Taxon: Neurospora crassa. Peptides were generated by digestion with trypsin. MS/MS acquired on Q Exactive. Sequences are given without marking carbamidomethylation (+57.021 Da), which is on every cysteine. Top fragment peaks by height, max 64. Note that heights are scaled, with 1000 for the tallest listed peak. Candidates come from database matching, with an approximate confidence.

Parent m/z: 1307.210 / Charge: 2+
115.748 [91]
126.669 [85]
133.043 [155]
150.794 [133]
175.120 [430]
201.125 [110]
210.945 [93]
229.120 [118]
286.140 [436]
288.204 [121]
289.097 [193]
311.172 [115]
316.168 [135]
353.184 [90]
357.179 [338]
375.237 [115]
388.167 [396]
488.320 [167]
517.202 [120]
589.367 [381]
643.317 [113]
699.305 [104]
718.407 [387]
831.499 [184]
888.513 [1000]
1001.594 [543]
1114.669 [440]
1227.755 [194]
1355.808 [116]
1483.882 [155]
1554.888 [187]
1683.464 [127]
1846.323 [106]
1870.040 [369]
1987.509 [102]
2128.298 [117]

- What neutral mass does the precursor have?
  2612.405 Da, which is the difference m/z − 1.00728 multiplied by 2.

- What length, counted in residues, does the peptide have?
  24 residues in total.

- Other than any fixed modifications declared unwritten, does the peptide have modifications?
  The answer is no.

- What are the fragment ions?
  y1 +R (175.12); y2 +L (288.20); y3 +S (375.24); y4 +L (488.32); y5 +T (589.37); y6 +E (718.41); y7 +L (831.50); y8 +G (888.51); y9 +L (1001.59); y10 +L (1114.67); y11 +L (1227.76); y12 +Q (1355.81); y13 +Q (1483.88); b2 +DL (229.12); b3 +G (286.14); b4 +A (357.18); b5 +C (517.20); a2 (201.13); int GAC (289.10); int PFA (316.17); int CLN (388.17); int PFAAQQ (643.32); Imm-C(cam) (133.04)

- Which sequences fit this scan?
  DLGACLNPFAAQQLLLGLETLSLR, secure, 99%